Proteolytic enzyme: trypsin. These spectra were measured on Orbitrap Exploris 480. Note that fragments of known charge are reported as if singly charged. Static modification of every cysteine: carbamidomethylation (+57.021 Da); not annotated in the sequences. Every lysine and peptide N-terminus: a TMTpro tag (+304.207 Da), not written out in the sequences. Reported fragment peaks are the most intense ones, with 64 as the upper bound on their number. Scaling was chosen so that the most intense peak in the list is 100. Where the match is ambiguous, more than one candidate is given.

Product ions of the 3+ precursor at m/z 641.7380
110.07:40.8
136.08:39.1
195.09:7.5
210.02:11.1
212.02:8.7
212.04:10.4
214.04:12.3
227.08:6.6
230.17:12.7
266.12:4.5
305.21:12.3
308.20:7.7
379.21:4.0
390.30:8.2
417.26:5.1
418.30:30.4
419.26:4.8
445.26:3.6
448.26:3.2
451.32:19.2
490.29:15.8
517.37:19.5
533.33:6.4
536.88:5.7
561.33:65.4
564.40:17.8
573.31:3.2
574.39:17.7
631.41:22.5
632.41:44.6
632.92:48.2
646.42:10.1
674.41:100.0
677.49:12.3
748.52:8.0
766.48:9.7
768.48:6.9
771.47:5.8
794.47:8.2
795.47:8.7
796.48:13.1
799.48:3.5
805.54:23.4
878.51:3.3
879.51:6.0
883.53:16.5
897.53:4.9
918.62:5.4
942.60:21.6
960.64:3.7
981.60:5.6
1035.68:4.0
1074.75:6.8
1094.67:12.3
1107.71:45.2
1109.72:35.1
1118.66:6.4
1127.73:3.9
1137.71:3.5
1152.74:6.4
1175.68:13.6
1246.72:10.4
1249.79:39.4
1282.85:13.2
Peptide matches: {"NAAIPPLHGALLK": "high"}
Theoretical neutral mass: 1922.1962 Da | Residues the ladder does not order: P6-L7
Identified fragments: 451.32 y(1) | 564.40 y(2) | 677.49 y(3) | 748.52 y(4) | 805.54 y(5) | 942.60 y(6) | 1152.74 y(8) | 1249.79 y(9) | 419.26 b(1) | 490.29 b(2) | 561.33 b(3) | 674.41 b(4) | 771.47 b(5) | 981.60 b(7) | 1118.66 b(8) | 1175.68 b(9) | 1246.72 b(10) | 533.33 a(3) | 646.42 a(4) | 195.09 internal HG | 266.12 internal HGA | 308.20 internal IPP | 379.21 internal LHGA | 445.26 internal PPLH | 573.31 internal PPLHGA | 110.07 H immonium | 305.21 intact tag